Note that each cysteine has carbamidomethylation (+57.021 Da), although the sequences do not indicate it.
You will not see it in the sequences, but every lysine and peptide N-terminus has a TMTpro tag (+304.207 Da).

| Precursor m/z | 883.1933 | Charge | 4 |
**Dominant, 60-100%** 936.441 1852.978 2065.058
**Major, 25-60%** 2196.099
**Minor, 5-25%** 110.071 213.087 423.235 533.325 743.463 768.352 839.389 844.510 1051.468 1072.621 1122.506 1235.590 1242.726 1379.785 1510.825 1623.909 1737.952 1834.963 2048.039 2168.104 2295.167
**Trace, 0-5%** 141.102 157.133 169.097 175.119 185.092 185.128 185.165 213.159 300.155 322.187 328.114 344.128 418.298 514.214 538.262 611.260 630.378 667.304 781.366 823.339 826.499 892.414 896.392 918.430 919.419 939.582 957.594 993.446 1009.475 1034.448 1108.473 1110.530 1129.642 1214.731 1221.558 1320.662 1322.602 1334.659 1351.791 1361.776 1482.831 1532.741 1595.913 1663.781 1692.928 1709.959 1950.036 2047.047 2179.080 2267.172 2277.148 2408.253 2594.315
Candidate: IDPLTLDGLHMLNDPDMVLADPATEDTFR [0.99]
Elemental formula: C148[13C]7H246N36[15N]2O51S2
Theoretical neutral mass: 3528.7441 Da
Precursor mass error: -0.0 ppm
Matched intensity: 95%
Backbone bonds with an ion: 28 of 28
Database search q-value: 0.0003
Measured neutral mass: 3528.744 Da
Residues the ladder does not order: none
Assigned peaks: [(175.119, "y1"), (322.187, "y2"), (423.235, "y3"), (538.262, "y4"), (667.304, "y5"), (768.352, "y6"), (839.389, "y7"), (936.441, "y8"), (1051.468, "y9"), (1122.506, "y10"), (1235.590, "y11"), (1334.659, "y12"), (418.298, "b1"), (533.325, "b2"), (630.378, "b3"), (743.463, "b4"), (844.510, "b5"), (957.594, "b6"), (1072.621, "b7"), (1129.642, "b8"), (1242.726, "b9"), (1379.785, "b10"), (1510.825, "b11"), (1623.909, "b12"), (1737.952, "b13"), (1852.978, "b14"), (1950.036, "b15"), (2065.058, "b16"), (2196.099, "b17"), (2295.167, "b18"), (2408.253, "b19"), (2594.315, "b21"), (918.430, "y8-18"), (919.419, "y8-17"), (1034.448, "y9-17"), (826.499, "b5-18"), (939.582, "b6-18"), (1361.776, "b10-18"), (1834.963, "b14-18"), (2047.047, "b16-18"), (2048.039, "b16-17"), (2179.080, "b17-17"), (2277.148, "b18-18"), (1214.731, "a9"), (1351.791, "a10"), (1482.831, "a11"), (1595.913, "a12"), (1709.959, "a13"), (2168.104, "a17"), (2267.172, "a18"), (141.102, "internal-PA-28"), (157.133, "internal-LA-28"), (169.097, "internal-PA"), (185.092, "internal-DP-28"), (185.128, "internal-LA"), (185.165, "internal-VL-28"), (213.087, "internal-DP"), (213.159, "internal-VL"), (300.155, "internal-LAD"), (328.114, "internal-DPD"), (344.128, "internal-PDM"), (514.214, "internal-PATED"), (110.071, "Imm-H")]

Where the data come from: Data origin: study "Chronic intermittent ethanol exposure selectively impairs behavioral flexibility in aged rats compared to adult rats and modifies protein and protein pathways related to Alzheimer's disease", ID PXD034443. Material from Rattus norvegicus was analysed. Protease: trypsin. Analysis was carried out on Q Exactive HF.